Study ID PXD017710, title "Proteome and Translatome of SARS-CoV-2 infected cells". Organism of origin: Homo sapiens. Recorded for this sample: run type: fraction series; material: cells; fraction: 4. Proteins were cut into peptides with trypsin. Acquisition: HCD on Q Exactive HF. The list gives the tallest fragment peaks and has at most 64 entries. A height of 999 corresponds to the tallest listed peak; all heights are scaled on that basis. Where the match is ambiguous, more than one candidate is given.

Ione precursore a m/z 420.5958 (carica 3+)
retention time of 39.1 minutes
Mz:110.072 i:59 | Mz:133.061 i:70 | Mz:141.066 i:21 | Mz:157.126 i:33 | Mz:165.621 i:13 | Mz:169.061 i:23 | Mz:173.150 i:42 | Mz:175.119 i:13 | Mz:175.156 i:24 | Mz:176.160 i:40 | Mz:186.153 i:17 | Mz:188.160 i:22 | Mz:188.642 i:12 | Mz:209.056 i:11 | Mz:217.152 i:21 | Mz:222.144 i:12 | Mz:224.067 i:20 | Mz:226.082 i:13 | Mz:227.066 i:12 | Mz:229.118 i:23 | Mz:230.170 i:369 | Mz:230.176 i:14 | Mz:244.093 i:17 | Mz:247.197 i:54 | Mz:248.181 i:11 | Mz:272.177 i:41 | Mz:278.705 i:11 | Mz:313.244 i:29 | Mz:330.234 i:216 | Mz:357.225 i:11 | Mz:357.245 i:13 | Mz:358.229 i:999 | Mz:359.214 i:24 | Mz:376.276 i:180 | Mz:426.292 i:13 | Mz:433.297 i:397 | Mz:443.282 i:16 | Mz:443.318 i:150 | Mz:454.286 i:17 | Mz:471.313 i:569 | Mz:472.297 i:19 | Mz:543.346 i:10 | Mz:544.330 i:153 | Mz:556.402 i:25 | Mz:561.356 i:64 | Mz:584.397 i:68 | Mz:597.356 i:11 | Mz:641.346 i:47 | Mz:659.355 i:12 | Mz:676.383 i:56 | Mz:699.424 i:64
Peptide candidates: {"[TMT6plex]-QLIDQGK[TMT6plex]": "99%"}
PTMs: a TMT 6/10/11-plex tag on the N-terminus and a TMT 6/10/11-plex tag on K7 | Formula: C50[13C]8H100N12[15N]2O16 | Calculated mass: 1258.7651 Da | Precursor mass error: +0.4 ppm | Matched intensity: 82% | Cleavages seen: 6 of 6 | Taxon: Homo sapiens | Precursor neutral mass: 1258.766 Da | Stretches of unproven order: none
Interpreted peaks:
376.276 y1
188.642 y1^2
433.297 y2
217.152 y2^2
561.356 y3
676.383 y4
358.229 b1
471.313 b2
584.397 b3
699.424 b4
543.346 y3-H2O
544.330 y3-NH3
659.355 y4-NH3
454.286 b2-NH3
330.234 a1
443.318 a2
556.402 a3
229.118 internal-ID
244.093 internal-DQ
230.170 whole tag